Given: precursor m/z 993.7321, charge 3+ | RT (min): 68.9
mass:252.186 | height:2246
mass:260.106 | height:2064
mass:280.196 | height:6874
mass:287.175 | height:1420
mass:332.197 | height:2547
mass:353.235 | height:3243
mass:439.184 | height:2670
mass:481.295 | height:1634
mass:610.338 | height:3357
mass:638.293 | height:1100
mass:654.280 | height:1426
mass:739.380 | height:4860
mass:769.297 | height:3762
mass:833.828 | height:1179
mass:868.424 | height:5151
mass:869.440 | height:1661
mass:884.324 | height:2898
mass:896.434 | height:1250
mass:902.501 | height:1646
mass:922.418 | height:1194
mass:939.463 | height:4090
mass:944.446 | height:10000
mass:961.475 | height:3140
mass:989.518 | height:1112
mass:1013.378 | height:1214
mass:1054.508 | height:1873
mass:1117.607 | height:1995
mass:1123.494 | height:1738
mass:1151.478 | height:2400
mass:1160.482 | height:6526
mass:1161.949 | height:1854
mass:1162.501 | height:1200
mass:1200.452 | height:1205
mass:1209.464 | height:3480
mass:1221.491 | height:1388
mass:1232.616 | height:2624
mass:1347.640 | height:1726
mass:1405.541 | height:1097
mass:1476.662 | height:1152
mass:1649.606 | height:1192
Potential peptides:
#1 ALFK(+4.03)PPEDSQDDES(+79.97)DS(+79.97)DAEEEQTTK(+4.03) [confident]
Calculated mass: 2978.1719 Da | Cleavages seen: 13 of 24 | Protein match: THO complex subunit 5 (THOC5, Q13769) | Species: Homo sapiens | Precursor neutral mass: 2978.174 Da | Order not shown by the fragments: A1-F3, K4-D8, Q10-D11, E13-D15, S16-D17, T24-K25
Identified fragments:
ion	m/z
internal-FK(+4.03)	280.196
y(7)	868.424
y(6)	739.380
y(8)	939.463
y(21)-H3PO4^2	1209.464
y(5)	610.338
y(3)	353.235
internal-PPED	439.184
b(11)	1232.616
b(3)	332.197
y(2)	252.186
b(12)	1347.640
b(8)	902.501
y(4)	481.295
internal-PPEDSQ	654.280
y(10)	1221.491
y(14)-H3PO4	1649.606
b(9)	989.518
y(12)-H3PO4	1405.541

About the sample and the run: The analysed material came from Homo sapiens. Recorded for this sample: strain: Jurkat (CD22BBz CAR clone) co-incubated with NALM6; material: cells; time: 15 min co-incubation; extract: phosphopeptides (TiO2 and Fe-NTA enrichment); fraction: high pH fraction 6. Enzyme used for proteolysis: trypsin. The spectra come from Q Exactive HF-X, and fragmentation was by HCD.